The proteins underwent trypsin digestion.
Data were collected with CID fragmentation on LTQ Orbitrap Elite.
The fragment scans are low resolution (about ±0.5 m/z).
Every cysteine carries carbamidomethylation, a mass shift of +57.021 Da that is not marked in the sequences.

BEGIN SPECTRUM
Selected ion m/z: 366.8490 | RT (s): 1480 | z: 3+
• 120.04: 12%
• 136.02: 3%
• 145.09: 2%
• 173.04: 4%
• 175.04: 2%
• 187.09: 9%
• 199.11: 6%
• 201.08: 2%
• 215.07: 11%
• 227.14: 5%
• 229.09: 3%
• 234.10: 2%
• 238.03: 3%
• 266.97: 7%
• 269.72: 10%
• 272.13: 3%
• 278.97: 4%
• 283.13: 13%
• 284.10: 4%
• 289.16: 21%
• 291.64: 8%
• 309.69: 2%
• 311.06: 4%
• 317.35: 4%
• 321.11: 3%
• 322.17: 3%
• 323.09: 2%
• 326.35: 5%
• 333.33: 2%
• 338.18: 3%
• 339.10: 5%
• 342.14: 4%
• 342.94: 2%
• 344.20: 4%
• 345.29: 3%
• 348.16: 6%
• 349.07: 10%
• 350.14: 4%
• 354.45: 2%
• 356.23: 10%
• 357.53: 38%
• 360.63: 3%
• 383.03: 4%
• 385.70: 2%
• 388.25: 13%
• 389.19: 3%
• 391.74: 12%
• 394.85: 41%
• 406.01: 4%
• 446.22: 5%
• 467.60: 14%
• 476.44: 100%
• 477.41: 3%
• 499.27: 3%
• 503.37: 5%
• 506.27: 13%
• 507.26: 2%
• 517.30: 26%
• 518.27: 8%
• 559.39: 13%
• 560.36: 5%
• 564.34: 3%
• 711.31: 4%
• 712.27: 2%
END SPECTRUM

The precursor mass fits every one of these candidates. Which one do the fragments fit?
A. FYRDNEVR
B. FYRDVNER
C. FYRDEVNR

Answer: C, FYRDEVNR.

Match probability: 0.99
Peak identities:
| m/z | ion |
|---|---|
| 120.04 | Imm-F |
| 136.02 | Imm-Y |
| 175.04 | y1 |
| 289.16 | y2 |
| 311.06 | b2 |
| 356.23 | b5²⁺ |
| 388.25 | y3 |
| 389.19 | y3+i |
| 394.85 | y6²⁺ |
| 476.44 | y7²⁺ |
| 517.30 | y4 |
| 518.27 | y4+i |
| 711.31 | b5 |
| 712.27 | b5+i |